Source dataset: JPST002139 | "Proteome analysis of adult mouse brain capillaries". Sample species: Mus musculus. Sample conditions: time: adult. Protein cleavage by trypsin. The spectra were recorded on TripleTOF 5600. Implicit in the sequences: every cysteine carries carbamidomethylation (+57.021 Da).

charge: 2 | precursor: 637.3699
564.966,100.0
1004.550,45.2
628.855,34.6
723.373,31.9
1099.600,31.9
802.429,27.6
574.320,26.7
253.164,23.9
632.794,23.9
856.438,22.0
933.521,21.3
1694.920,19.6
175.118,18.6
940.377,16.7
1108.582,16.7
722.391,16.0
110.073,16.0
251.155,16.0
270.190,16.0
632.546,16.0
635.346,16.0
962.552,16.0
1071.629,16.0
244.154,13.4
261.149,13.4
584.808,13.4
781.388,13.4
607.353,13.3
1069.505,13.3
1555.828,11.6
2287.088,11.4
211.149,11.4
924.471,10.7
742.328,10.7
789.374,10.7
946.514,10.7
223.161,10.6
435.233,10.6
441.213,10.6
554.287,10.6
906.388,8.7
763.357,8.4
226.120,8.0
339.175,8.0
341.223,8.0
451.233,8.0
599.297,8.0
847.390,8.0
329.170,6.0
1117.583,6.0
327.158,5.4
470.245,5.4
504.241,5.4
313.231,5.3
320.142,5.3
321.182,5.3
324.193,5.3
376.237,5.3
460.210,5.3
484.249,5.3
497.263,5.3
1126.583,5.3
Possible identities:
1) LRAPLPWQHR, probability 0.95
PTMs: none
Chemical formula: C59H92N20O12
Calculated monoisotopic mass: 1272.7204 Da
Precursor error: +3.8 ppm
Matched intensity: 29%
Cleavages seen: 5 of 9
Precursor neutral mass: 1272.725 Da
Labelled peaks:
564.966,100.0 [unknown]
1004.550,45.2 [y8]
628.855,34.6 [precursor-NH3^2]
723.373,31.9 [y5]
1099.600,31.9 [b9]
802.429,27.6 [unknown]
574.320,26.7 [unknown]
253.164,23.9 [b2-NH3]
632.794,23.9 [unknown]
856.438,22.0 [unknown]
933.521,21.3 [y7]
1694.920,19.6 [unknown]
175.118,18.6 [y1]
940.377,16.7 [unknown]
1108.582,16.7 [unknown]
722.391,16.0 [unknown]
110.073,16.0 [immonium H]
251.155,16.0 [unknown]
270.190,16.0 [b2]
632.546,16.0 [unknown]
635.346,16.0 [unknown]
962.552,16.0 [b8]
1071.629,16.0 [unknown]
244.154,13.4 [unknown]
261.149,13.4 [unknown]
584.808,13.4 [unknown]
781.388,13.4 [unknown]
607.353,13.3 [unknown]
1069.505,13.3 [unknown]
1555.828,11.6 [unknown]
2287.088,11.4 [unknown]
211.149,11.4 [unknown]
924.471,10.7 [unknown]
742.328,10.7 [unknown]
789.374,10.7 [unknown]
946.514,10.7 [unknown]
223.161,10.6 [unknown]
435.233,10.6 [unknown]
441.213,10.6 [unknown]
554.287,10.6 [unknown]
906.388,8.7 [unknown]
763.357,8.4 [unknown]
226.120,8.0 [unknown]
339.175,8.0 [unknown]
341.223,8.0 [b3]
451.233,8.0 [unknown]
599.297,8.0 [unknown]
847.390,8.0 [unknown]
329.170,6.0 [unknown]
1117.583,6.0 [unknown]
327.158,5.4 [unknown]
470.245,5.4 [unknown]
504.241,5.4 [unknown]
313.231,5.3 [a3]
320.142,5.3 [unknown]
321.182,5.3 [unknown]
324.193,5.3 [unknown]
376.237,5.3 [unknown]
460.210,5.3 [unknown]
484.249,5.3 [unknown]
497.263,5.3 [unknown]
1126.583,5.3 [unknown]